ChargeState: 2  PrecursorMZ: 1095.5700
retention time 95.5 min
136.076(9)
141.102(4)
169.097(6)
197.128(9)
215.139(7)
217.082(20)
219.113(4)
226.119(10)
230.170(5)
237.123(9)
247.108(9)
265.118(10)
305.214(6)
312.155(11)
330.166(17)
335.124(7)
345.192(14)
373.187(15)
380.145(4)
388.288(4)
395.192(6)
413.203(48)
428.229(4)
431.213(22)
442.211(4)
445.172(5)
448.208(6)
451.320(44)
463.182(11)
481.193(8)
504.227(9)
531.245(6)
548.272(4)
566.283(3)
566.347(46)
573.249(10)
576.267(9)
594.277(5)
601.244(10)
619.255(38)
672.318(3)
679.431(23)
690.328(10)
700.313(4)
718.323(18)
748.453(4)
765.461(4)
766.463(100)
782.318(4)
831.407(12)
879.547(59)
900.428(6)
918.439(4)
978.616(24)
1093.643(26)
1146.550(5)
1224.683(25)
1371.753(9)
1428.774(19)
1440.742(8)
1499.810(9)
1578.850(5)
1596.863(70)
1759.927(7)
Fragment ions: 766.463 = y4, 1596.863 = y12, 879.547 = y5, 413.203 = b4-18, 566.347 = y2, 451.320 = y1, 619.255 = PAGFMD internal, 1093.643 = y7, 1224.683 = y8, 978.616 = y6, 679.431 = y3, 431.213 = b4, 217.082 = b2, 1428.774 = y10, 330.166 = b3, 373.187 = PAGF internal, 312.155 = b3-18, 226.119 = PAG internal, 265.118 = TY internal, 247.108 = TY-18 internal, 1371.753 = y9, 576.267 = b5-18, 237.123 = TY-28 internal, 504.227 = PAGFM internal, 136.076 = imm Y, 1499.810 = y11, 197.128 = IT-18 internal, 215.139 = IT internal, 1759.927 = y13, 305.214 = whole tag, 169.097 = PA internal, 1578.850 = y12-18, 594.277 = b5, 748.453 = y4-18, 141.102 = PA-28 internal, 566.283 = a5
Top candidate: TDITYPAGFMDVISIDK(+304.21), probability 99%
Mods: a TMTpro tag on K17
Molecular formula: C93[13C]7H157N19[15N]2O31S
Mass error: +0.2 ppm
Measured neutral mass: 2189.125 Da

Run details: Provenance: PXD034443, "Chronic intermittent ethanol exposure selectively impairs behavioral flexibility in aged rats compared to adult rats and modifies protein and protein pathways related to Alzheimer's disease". The sample is from Rattus norvegicus. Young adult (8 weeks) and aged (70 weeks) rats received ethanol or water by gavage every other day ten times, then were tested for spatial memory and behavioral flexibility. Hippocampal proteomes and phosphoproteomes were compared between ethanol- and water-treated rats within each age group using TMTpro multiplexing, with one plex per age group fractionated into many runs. Experimental condition: material: hippocampus; time: young adult (8 weeks old at start); tmt mix: ethanol gavage and water gavage rats; fraction: 23. enzyme=trypsin. Spectra from Q Exactive HF.